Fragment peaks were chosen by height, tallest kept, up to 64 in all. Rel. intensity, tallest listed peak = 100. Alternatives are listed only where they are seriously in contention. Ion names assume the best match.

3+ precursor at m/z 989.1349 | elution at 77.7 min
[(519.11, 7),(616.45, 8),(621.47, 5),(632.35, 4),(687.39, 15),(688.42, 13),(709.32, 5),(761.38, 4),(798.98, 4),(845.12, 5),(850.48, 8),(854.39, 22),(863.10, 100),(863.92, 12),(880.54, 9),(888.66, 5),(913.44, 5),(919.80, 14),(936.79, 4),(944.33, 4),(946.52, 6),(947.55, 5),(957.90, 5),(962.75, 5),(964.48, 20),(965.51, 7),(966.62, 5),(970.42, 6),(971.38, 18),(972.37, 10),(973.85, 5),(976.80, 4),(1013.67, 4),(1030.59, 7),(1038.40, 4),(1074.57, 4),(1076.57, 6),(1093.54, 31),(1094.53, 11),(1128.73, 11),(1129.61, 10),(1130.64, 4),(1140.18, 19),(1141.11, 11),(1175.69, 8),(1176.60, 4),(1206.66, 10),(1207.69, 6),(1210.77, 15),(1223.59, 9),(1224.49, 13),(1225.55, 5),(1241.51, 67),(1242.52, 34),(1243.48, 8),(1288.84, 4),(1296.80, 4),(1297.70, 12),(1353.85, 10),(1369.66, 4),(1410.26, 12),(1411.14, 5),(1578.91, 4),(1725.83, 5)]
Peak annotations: 616.45 y5, 687.39 y6 +A, 850.48 y7 +Y, 964.48 y8 +N, 1093.54 y9 +E, 1206.66 y10 +I, 1369.66 y11 +Y, 863.10 y14++ +PEE, 919.80 y15++ +I, 1210.77 y20++, 709.32 b6, 913.44 b8 +GM(ox), 1241.51 b11 +TNI, 798.98 b14++ +PEE, 880.54 b15++ +Y, 1140.18 b19++, 1175.69 b20++ +A, 1353.85 b23++ +NEI, 1410.26 b24++ +L, 946.52 y8-H2O, 1076.57 y9-NH3, 1224.49 b11-NH3, 854.39 y14-NH3++ or y14-H2O++, 1223.59 b11-H2O or b21-H2O++, 965.51 y8 13C, 1094.53 y9 13C, 1207.69 y10 13C, 1225.55 b11-NH3 13C, 1242.52 b11 13C
Assignment: AQFAQYGM(ox)TNIPEEYIENYANEILK
Chance of being right: 0.99
PTMs: oxidation on M8 | Calculated mass: 2964.3851 Da | Error: -0.8 ppm | Share of listed intensity explained: 68%

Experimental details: The proteins underwent trypsin digestion. Data were collected with CID fragmentation on LTQ Orbitrap Velos. Low-resolution MS/MS; allow 0.5 m/z on fragment masses.